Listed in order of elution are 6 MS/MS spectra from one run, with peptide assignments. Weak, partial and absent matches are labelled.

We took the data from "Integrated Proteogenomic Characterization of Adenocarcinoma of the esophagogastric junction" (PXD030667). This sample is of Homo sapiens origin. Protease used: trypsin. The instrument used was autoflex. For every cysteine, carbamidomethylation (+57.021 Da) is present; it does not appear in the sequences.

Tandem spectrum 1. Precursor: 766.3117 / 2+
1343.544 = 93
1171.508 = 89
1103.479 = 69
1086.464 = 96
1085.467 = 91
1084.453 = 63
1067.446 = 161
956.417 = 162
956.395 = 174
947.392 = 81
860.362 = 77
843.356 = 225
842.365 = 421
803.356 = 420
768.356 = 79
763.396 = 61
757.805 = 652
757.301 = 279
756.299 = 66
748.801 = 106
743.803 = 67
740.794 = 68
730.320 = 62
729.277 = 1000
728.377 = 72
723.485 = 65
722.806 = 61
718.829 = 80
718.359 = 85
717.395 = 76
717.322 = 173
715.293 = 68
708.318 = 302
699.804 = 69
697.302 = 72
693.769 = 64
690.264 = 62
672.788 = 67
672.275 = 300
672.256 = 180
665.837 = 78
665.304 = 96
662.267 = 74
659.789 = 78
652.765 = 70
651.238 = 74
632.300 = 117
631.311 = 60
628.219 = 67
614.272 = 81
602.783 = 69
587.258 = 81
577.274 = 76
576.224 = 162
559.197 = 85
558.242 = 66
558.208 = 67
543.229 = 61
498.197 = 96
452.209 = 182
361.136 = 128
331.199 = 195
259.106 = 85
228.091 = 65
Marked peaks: 331.199 -> y3; 498.197 -> y4; 672.256 -> y6; 729.277 -> y7; 842.365 -> y8; 956.417 -> y9; 1084.453 -> y10; 1171.508 -> y11; 1343.544 -> y13; 672.275 -> y13^2; 722.806 -> y14^2; 361.136 -> b4; 576.224 -> b6; 690.264 -> b7; 803.356 -> b8; 860.362 -> b9; 947.392 -> b10; 631.311 -> y7-H3PO4; 1067.446 -> y10-NH3; 558.208 -> b6-H2O; 559.197 -> b6-NH3; 843.356 -> b9-NH3; 1103.479 -> b12-H3PO4; 662.267 -> a7; 717.322 -> parent-H3PO4^2; 757.301 -> parent-H2O^2; 757.805 -> parent-NH3^2
Shortlist:
- STGDSQNLGSSS(ph)PSK: very likely, 90%
Chemical formula: C56H95N18O30P
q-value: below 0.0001
Protein: Growth arrest-specific protein 7 (GAS7, O60861)
Neutral mass: 1530.609 Da

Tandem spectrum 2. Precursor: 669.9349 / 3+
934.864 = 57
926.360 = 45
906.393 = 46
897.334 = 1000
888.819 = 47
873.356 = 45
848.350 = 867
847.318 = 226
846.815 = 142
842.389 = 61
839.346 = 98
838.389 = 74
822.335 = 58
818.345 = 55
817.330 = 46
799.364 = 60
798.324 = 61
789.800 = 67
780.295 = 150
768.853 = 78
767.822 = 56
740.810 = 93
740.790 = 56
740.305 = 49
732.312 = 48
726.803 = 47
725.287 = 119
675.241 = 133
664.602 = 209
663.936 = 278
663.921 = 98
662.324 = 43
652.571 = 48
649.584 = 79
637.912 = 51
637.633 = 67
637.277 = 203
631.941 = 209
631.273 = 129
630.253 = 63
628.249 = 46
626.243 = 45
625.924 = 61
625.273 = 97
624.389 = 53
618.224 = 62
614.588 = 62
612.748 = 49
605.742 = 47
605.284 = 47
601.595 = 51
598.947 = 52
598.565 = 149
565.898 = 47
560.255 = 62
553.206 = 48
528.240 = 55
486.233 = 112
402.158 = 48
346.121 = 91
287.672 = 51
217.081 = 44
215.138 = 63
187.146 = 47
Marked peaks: 287.672 -> y4^2; 618.224 -> y9^2; 675.241 -> y10^2; 846.815 -> y13^2; 897.334 -> y14^2; 215.138 -> b2; 560.255 -> b5; 740.305 -> y12-H3PO4^2; 780.295 -> y12-H2O^2; 848.350 -> y14-H3PO4^2; 888.819 -> y14-NH3^2; 842.389 -> b8-H3PO4; 187.146 -> a2; 637.277 -> parent-H3PO4^3; 663.936 -> parent-H2O^3; 217.081 -> int(TD); 346.121 -> int(TDE); 847.318 -> y13^2+i
Shortlist:
- TLTDEVNS(ph)PDS(ph)DRRDK: near certain, 99%
Chemical formula: C73H124N24O38P2
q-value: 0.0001
Protein: SWI/SNF complex subunit SMARCC2 (SMARCC2, Q8TAQ2)
Neutral mass: 2006.783 Da

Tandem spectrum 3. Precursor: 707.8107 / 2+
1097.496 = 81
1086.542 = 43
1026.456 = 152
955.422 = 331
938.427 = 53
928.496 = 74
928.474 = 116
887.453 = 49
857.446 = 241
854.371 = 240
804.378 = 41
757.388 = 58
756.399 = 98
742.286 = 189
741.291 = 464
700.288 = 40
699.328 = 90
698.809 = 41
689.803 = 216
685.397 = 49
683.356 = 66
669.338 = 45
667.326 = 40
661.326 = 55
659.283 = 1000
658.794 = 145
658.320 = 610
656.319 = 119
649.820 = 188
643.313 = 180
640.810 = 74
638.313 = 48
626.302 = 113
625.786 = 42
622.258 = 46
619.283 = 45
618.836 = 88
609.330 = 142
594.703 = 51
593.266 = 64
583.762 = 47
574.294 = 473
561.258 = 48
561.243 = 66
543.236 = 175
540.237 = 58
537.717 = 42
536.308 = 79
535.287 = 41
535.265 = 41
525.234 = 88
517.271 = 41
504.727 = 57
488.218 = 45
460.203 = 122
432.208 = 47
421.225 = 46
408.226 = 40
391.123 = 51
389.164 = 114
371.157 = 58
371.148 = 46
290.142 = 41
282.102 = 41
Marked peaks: 574.294 -> y6; 741.291 -> y7; 371.148 -> y7^2; 854.371 -> y8; 955.422 -> y9; 1026.456 -> y10; 1097.496 -> y11; 389.164 -> b4; 460.203 -> b5; 561.258 -> b6; 643.313 -> y7-H3PO4; 756.399 -> y8-H3PO4; 857.446 -> y9-H3PO4; 928.474 -> y10-H3PO4; 504.727 -> y10-H2O^2; 1086.542 -> y12-H3PO4; 583.762 -> y12-H2O^2; 371.157 -> b4-H2O; 543.236 -> b6-H2O; 656.319 -> b7-H2O; 432.208 -> a5; 698.809 -> parent-H2O^2
Shortlist:
- ETSAATLS(ph)PGASSR: near certain, 99%
Chemical formula: C53H92N17O26P
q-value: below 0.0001
Protein: Testis-expressed protein 264 (TEX264, Q9Y6I9)
Neutral mass: 1413.607 Da

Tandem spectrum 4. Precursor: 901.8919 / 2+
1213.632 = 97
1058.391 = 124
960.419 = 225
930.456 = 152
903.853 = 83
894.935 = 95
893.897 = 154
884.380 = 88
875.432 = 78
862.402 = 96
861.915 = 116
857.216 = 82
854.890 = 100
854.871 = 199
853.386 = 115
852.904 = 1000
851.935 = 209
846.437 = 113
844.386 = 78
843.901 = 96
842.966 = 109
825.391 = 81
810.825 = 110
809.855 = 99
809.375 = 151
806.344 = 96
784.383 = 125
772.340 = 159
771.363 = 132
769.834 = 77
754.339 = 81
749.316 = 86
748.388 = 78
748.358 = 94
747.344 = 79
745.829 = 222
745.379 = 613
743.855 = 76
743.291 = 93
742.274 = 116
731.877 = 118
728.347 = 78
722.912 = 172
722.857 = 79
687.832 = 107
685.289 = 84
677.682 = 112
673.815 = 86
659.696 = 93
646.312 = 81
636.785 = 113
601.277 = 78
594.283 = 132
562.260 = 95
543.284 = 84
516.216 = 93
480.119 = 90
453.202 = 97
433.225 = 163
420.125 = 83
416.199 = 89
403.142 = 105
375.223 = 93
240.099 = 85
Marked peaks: 745.379 -> y7; 930.456 -> y9; 742.274 -> b6; 1058.391 -> b9; 543.284 -> y5-H2O; 728.347 -> y7-NH3; 416.199 -> b4-H3PO4; 960.419 -> b9-H3PO4; 636.785 -> b12-H3PO4^2; 852.904 -> parent-H3PO4^2
Shortlist:
- KSMS(ph)LDMGQPSQANTK: toss-up, 55%
- KS(ph)MSLDMGQPSQANTK: long shot, 30%
Positional isomers that this scan does not fully resolve.
Protein: Neurofibromin (NF1, P21359)
Neutral mass: 1801.769 Da

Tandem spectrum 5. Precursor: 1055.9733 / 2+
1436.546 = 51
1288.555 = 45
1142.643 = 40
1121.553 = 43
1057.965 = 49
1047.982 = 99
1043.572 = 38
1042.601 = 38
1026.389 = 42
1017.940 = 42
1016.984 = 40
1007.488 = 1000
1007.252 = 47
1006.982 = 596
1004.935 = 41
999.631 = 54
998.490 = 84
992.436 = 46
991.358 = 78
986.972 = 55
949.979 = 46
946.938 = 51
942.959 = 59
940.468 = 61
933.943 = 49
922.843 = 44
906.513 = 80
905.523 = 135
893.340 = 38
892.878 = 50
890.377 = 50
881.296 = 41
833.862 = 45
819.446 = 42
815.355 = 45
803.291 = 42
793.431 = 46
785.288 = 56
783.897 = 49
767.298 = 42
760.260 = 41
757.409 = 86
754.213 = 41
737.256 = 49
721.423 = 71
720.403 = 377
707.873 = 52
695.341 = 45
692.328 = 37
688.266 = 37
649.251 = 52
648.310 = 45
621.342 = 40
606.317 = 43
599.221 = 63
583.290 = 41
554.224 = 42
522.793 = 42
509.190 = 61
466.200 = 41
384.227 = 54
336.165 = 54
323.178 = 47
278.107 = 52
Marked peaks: 720.403 -> y6; 905.523 -> y8; 707.873 -> y13^2; 757.409 -> y14^2; 606.317 -> y5-NH3; 942.959 -> y18-NH3^2; 599.221 -> b6-H3PO4; 785.288 -> b8-H3PO4; 1006.982 -> parent-H3PO4^2; 1007.488 -> parent-H3PO4^2+i
Shortlist:
- (ac)-S(ph)EGDSVGESVHGKPSVVYR: likely, 70%
- (ac)-SEGDS(ph)VGESVHGKPSVVYR: long shot, 20%
Positional isomers that this scan does not fully resolve.
Protein: Protein RER1 (RER1, O15258)
Neutral mass: 2109.932 Da

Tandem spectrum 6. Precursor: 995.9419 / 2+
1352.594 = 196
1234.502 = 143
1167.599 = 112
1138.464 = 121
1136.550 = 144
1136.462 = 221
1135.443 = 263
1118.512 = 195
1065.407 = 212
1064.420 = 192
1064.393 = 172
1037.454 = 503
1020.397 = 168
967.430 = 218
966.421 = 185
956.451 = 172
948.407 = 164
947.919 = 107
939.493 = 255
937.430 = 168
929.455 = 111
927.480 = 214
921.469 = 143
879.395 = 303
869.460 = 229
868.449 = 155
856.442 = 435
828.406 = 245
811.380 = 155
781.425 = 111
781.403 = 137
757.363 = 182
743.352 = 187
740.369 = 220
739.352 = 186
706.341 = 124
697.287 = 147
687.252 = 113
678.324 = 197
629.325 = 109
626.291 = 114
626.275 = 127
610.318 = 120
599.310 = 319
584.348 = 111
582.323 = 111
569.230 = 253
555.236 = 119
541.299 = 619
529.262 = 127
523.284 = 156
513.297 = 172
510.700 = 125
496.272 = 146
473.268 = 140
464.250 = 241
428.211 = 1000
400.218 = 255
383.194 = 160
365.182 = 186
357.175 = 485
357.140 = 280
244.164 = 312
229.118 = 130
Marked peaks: 244.164 -> y2; 569.230 -> y5; 697.287 -> y6; 1064.393 -> y9; 1135.443 -> y10; 1234.502 -> y11; 229.118 -> b2; 357.175 -> b3; 428.211 -> b4; 541.299 -> b5; 757.363 -> b7; 856.442 -> b8; 927.480 -> b9; 599.310 -> y6-H3PO4; 879.395 -> y8-H3PO4; 966.421 -> y9-H3PO4; 1037.454 -> y10-H3PO4; 1136.550 -> y11-H3PO4; 1352.594 -> y13-H3PO4; 523.284 -> b5-H2O; 610.318 -> b6-H2O; 739.352 -> b7-H2O; 400.218 -> a4; 513.297 -> a5; 967.430 -> y9-H3PO4+i
Shortlist:
- VEQALSEVASS(ph)LQSS(ph)APK: toss-up, 55%
- VEQALSEVASS(ph)LQS(ph)SAPK: long shot, 25%
- VEQALSEVAS(ph)SLQSS(ph)APK: long shot, 10%
Positional isomers that this scan does not fully resolve.
Protein: Tetratricopeptide repeat protein 7B (TTC7B, Q86TV6)
Neutral mass: 1989.869 Da